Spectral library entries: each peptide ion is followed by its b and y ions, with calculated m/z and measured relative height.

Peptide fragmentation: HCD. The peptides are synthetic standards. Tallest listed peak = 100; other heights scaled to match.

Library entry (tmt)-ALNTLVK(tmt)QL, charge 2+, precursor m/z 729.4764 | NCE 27
260.160 (3) <y2>
301.207 (30) <b1>
414.291 (35) <b2>
528.334 (20) <b3>
599.900 (76) <b7^2+>
617.418 (35) <y3>
629.382 (13) <b4>
663.929 (100) <b8^2+>
716.487 (27) <y4>
742.466 (24) <b5>
829.571 (13) <y5>
841.534 (29) <b6>
930.619 (13) <y6>
1044.661 (20) <y7>
1157.745 (20) <y8>

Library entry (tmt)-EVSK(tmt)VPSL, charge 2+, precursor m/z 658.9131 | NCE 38
219.134 (4) <y2>
316.187 (20) <y3>
359.213 (34) <b1>
415.255 (2) <y4>
451.789 (57) <b4^2+>
458.281 (16) <b2>
501.323 (100) <b5^2+>
545.313 (6) <b3>
549.850 (4) <b6^2+>
593.366 (19) <b7^2+>
859.545 (7) <y6>
902.571 (6) <b4>
958.613 (7) <y7>
1001.640 (5) <b5>

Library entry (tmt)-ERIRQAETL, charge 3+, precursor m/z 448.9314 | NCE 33
132.102 (100) <y1>
233.150 (80) <y2>
258.161 (20) <b2^2+>
392.753 (20) <b4^2+>
556.822 (60) <b7^2+>

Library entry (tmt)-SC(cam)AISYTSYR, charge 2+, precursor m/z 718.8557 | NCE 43
175.119 (95) <y1>
317.202 (32) <b1>
338.182 (15) <y2>
425.214 (14) <y3>
477.233 (53) <b2>
526.262 (11) <y4>
548.270 (100) <b3>
661.354 (64) <b4>
689.325 (9) <y5>
748.386 (74) <b5>
776.357 (26) <y6>
889.441 (11) <y7>
911.449 (19) <b6>
960.479 (13) <y8>
1012.497 (12) <b7>
1099.529 (4) <b8>
1120.509 (8) <y9>

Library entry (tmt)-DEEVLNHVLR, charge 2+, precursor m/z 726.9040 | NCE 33
175.119 (80) <y1>
288.203 (13) <y2>
345.197 (49) <b1>
387.271 (8) <y3>
474.240 (29) <b2>
524.330 (20) <y4>
533.772 (100) <b7^2+>
583.306 (59) <b8^2+>
603.282 (46) <b3>
638.373 (17) <y5>
639.848 (22) <b9^2+>
702.351 (42) <b4>
751.457 (22) <y6>
815.435 (35) <b5>
850.526 (31) <y7>
929.478 (86) <b6>
979.568 (25) <y8>
1066.537 (23) <b7>
1108.611 (38) <y9>
1165.605 (14) <b8>
1278.689 (28) <b9>

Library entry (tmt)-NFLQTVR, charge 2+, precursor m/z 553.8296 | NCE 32
175.119 (100) <y1>
344.213 (22) <b1>
491.282 (44) <b2>
604.366 (56) <b3>
616.378 (11) <y5>
732.424 (56) <b4>
763.446 (22) <y6>
833.472 (56) <b5>
932.540 (22) <b6>

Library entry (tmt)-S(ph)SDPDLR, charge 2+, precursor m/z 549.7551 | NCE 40
175.119 (20) <y1>
288.203 (100) <y2>
397.169 (3) <b1>
500.283 (26) <y4>
599.228 (14) <b3>
811.307 (7) <b5>

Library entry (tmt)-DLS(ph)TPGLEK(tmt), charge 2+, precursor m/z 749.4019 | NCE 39
345.197 (100) <b1>
376.276 (48) <y1>
386.742 (3) <y5^2+>
458.281 (23) <b2>
505.318 (20) <y2>
675.424 (10) <y4>
772.477 (51) <y5>
873.524 (7) <y6>

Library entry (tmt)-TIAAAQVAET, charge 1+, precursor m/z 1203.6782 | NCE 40
331.218 (98) <b1>
444.302 (74) <b2>
515.339 (100) <b3>
586.376 (70) <b4>
657.413 (33) <b5>
785.472 (14) <b6>
884.540 (1) <b7>

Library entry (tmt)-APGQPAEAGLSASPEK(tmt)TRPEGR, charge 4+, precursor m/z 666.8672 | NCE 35
175.119 (2) <y1>
232.140 (10) <y2>
301.207 (18) <b1>
358.219 (2) <y7^3+>
455.282 (13) <b3>
458.236 (4) <y4>
462.595 (1) <y10^3+>
486.274 (1) <y11^3+>
515.284 (4) <y12^3+>
536.825 (3) <y7^2+>
552.979 (5) <y13^3+>
571.986 (6) <y14^3+>
583.340 (100) <b4>
595.665 (11) <y15^3+>
638.680 (5) <y16^3+>
649.873 (7) <y9^2+>
662.359 (3) <y17^3+>
693.389 (8) <y10^2+>
694.710 (20) <y18^3+>
728.907 (12) <y11^2+>
736.411 (1) <b18^3+>
751.430 (9) <b6>
772.423 (32) <y12^2+>
788.754 (5) <y21^3+>
811.776 (1) <b20^3+>
828.965 (11) <y13^2+>
857.476 (38) <y14^2+>
880.473 (7) <b7>
892.994 (32) <y15^2+>
951.510 (2) <b8>
957.516 (26) <y16^2+>
993.034 (8) <y17^2+>
1008.531 (8) <b9>
1041.561 (11) <y18^2+>

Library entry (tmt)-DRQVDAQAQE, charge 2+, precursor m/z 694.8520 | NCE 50
148.060 (10) <y1>
276.119 (1) <y2>
345.197 (23) <b1>
422.230 (100) <b5^2+>
457.748 (8) <b6^2+>
501.298 (29) <b2>
521.778 (8) <b7^2+>
557.296 (1) <b8^2+>
629.357 (5) <b3>
728.425 (6) <b4>
843.452 (45) <b5>
914.489 (10) <b6>
1042.548 (3) <b7>

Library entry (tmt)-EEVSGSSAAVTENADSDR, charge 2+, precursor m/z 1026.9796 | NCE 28
175.119 (68) <y1>
359.213 (29) <b1>
377.178 (100) <y3>
488.255 (41) <b2>
492.205 (7) <y4>
563.242 (7) <y5>
587.324 (44) <b3>
674.356 (20) <b4>
677.285 (25) <y6>
731.377 (10) <b5>
818.409 (13) <b6>
905.441 (18) <b7>
907.375 (22) <y8>
976.478 (17) <b8>
1006.444 (18) <y9>
1047.516 (24) <b9>
1077.481 (15) <y10>
1146.584 (35) <b10>
1148.518 (8) <y11>
1235.550 (11) <y12>
1322.582 (6) <y13>
1376.674 (13) <b12>
1379.603 (16) <y14>
1466.635 (31) <y15>
1490.717 (6) <b13>
1565.704 (9) <y16>
1676.781 (19) <b15>
1694.746 (7) <y17>
1878.840 (8) <b17>

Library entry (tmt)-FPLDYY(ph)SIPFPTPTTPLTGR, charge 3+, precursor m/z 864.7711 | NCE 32
175.119 (6) <y1>
377.239 (12) <b1>
421.740 (34) <y8^2+>
520.790 (19) <y10^2+>
543.325 (19) <y5>
587.375 (10) <b3>
594.325 (8) <y11^2+>
642.851 (7) <y12^2+>
644.373 (8) <y6>
702.402 (36) <b4>
745.420 (8) <y7>
842.473 (43) <y8>
865.466 (100) <b5>
943.521 (7) <y9>
1040.573 (48) <y10>
1108.537 (7) <y19^2+>
1195.527 (18) <b7>
1284.695 (44) <y12>
1308.611 (18) <b8>